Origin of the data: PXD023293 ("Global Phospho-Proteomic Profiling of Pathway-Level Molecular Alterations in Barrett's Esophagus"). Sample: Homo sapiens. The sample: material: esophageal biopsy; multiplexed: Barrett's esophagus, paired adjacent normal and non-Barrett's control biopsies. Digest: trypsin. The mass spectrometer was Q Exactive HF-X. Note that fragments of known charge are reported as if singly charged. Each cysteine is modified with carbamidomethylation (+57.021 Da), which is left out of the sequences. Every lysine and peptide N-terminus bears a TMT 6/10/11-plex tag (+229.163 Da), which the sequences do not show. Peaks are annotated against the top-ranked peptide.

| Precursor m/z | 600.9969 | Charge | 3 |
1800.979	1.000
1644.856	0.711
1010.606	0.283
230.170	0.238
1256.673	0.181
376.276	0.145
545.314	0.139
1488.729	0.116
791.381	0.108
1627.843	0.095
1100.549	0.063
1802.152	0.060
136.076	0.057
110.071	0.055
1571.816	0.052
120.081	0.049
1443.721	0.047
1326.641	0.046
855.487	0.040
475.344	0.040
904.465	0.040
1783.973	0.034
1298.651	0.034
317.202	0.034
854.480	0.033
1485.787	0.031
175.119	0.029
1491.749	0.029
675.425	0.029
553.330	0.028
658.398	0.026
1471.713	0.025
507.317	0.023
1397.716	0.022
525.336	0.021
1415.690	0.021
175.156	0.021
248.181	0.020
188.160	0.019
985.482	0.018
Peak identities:
376.276: y1 +K
475.344: y2 +V
1010.606: y7
1256.673: y9 +MD
317.202: b1 +S
545.314: b3 +LD
791.381: b5 +MD
1326.641: b10
1298.651: a10
1800.979: precursor
230.170: cleaved tag
Candidate: SLDMDSIIAEVK with a sodium ion in place of a proton (+21.982 Da) (unlocalised) (0.40)
Precursor neutral mass: 1799.969 Da